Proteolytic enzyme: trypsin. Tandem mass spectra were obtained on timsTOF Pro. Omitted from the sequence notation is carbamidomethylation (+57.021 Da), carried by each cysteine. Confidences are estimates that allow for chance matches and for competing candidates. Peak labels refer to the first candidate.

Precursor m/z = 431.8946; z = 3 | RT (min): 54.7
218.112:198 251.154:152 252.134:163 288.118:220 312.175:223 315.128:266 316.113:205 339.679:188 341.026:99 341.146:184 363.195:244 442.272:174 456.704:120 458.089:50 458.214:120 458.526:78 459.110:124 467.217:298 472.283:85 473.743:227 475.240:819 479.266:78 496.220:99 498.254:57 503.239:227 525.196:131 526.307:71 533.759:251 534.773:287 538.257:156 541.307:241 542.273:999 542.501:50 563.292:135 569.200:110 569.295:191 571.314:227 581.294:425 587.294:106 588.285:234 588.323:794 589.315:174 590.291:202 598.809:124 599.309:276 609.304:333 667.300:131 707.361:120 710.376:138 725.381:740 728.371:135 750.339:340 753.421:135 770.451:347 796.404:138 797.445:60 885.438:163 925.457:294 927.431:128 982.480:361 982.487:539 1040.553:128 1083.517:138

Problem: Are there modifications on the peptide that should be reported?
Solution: None.

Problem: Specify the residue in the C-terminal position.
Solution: That is arginine (R).

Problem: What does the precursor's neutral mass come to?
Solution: Evaluating 3 × (m/z − 1.00728) gives 1292.662 Da.

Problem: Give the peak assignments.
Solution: 312.18 is y2, 475.24 is y3, 588.32 is y4, 725.38 is y5, 363.20 is y5++, 925.46 is y7, 1083.52 is y9, 542.27 is y9++, 598.81 is y10++, 498.25 is b5, 569.30 is b6, 982.49 is b9, 458.21 is y3-NH3, 533.76 is y9-NH3++, 590.29 is y10-NH3++, 288.12 is int. TGE

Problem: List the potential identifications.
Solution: {"PITGEAHLYHR": "99%"}

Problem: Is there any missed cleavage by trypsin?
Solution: None.